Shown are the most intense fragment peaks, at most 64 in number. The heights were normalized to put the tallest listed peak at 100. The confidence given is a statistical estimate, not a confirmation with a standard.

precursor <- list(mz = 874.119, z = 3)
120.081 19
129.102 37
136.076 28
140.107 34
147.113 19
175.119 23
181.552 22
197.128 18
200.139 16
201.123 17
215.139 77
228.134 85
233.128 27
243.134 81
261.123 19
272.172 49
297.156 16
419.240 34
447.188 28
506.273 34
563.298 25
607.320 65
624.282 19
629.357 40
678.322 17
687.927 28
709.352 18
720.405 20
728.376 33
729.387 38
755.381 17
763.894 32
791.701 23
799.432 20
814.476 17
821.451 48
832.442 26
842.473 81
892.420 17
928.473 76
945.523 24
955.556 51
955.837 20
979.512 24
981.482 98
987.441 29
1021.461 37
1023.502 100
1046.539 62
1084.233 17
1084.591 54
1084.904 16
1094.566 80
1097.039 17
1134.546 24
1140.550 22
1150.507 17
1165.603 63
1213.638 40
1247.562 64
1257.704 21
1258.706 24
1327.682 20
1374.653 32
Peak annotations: 175.119 [y(1) +R], 272.172 [y(2) +P], 419.240 [y(3) +F], 506.273 [y(4) +S], 607.320 [y(5) +T], 720.405 [y(6) +I], 821.451 [y(7) +T], 981.482 [y(8) +C[+57.0215]], 1094.566 [y(9) +L], 1165.603 [y(10) +A], 729.387 [b(6)], 842.473 [b(7) +I], 955.556 [b(8) +L], 1084.591 [b(9) +E], 1213.638 [b(10) +E], 1327.682 [b(11) +N], 728.376 [b(12)^2 +Q], 763.894 [b(13)^2 +A], 755.381 [b(13)-NH3^2], 814.476 [a(7)], 197.128 [internal-TI-H2O], 201.123 [internal-SI], 215.139 [internal-TI], 243.134 [internal-LE], 120.081 [Imm-F]
First choice: RK[+56.0262]EATSILEENQALC[+57.0215]TITSFPR (90%)
Chemical formula: C112H186N32O38S
Matched intensity: 48%
Bond coverage: 16 of 21
Protein: Glutamate--cysteine ligase catalytic subunit (GCLC, P48506)
Species: Homo sapiens
Precursor neutral mass: 2619.335 Da
Order not shown by the fragments: R1-S6

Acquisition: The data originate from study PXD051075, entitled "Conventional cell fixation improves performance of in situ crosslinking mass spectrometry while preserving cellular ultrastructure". The study's record names Escherichia coli and Homo sapiens. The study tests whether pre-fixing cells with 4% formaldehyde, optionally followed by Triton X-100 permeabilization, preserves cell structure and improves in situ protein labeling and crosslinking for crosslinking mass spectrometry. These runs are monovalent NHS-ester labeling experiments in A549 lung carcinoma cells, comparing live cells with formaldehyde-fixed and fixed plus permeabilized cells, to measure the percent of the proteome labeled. Experimental condition: strain: A549; material: cells; treatment: no fixation; dose: 1 mM labeling reagent; time: 30 min labeling; medium: Ham's F-12K with 10% FBS. Digestion: trypsin. Mass spectrometer: Orbitrap Eclipse. Fragmentation method: HCD.